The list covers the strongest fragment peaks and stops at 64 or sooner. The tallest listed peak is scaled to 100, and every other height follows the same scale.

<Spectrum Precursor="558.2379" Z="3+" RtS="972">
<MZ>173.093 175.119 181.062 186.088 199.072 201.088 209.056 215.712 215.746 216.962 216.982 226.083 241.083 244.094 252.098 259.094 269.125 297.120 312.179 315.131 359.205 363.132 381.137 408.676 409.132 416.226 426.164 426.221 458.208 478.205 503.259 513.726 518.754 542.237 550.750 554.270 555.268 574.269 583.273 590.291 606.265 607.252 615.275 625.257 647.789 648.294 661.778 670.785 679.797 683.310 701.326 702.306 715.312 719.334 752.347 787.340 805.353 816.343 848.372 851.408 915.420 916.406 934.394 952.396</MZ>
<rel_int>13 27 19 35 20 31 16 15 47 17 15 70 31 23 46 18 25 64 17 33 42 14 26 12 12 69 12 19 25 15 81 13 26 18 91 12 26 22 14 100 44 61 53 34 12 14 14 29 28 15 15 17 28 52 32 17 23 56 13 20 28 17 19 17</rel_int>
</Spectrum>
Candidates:
- ENAEEGQVNM[Oxidation]ENHR: secure
Chemical formula: C64H101N23O28S; Calculated monoisotopic mass: 1671.6907 Da; Precursor error: +0.7 ppm; Explained intensity: 54%; Cleavages seen: 11 of 13; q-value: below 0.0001; Source protein: CD99 molecule (CD99, A0A3Q1NN33); Position in protein: 159-172; Taxon: Bos taurus; Precursor neutral mass: 1671.692 Da
Labelled peaks:
550.750  y9^2+
226.083  b2-H2O
297.120  b3-H2O
816.343  y6
615.275  y10^2+
606.265  y10-H2O^2+
186.088  internal-NA
315.131  b3
752.347  y6-CH4SO
201.088  internal-AE
241.083  internal-EE-H2O
670.785  y11-H2O^2+
715.312  y12^2+
915.420  y7
679.797  y11^2+
175.119  y1
518.754  y9-CH4SO^2+
555.268  y4
458.208  y7^2+
269.125  y4-H2O^2+
244.094  b2
851.408  y7-CH4SO
426.221  y3
542.237  y9-NH3^2+
259.094  internal-EE
702.306  y5
312.179  y2
683.310  y12-CH4SO^2+
583.273  y10-CH4SO^2+
648.294  y11-CH4SO^2+ isotope
173.093  internal-AE-CO
513.726  y8-NH3^2+
426.164  b4-H2O
647.789  y11-CH4SO^2+
408.676  y6^2+

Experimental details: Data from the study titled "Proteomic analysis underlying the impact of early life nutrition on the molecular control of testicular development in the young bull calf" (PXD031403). The biological material was derived from Bos taurus. Experimental condition: material: testes parenchyma. Digestion enzyme: trypsin. Fragment spectra were generated by HCD and measured on Q Exactive.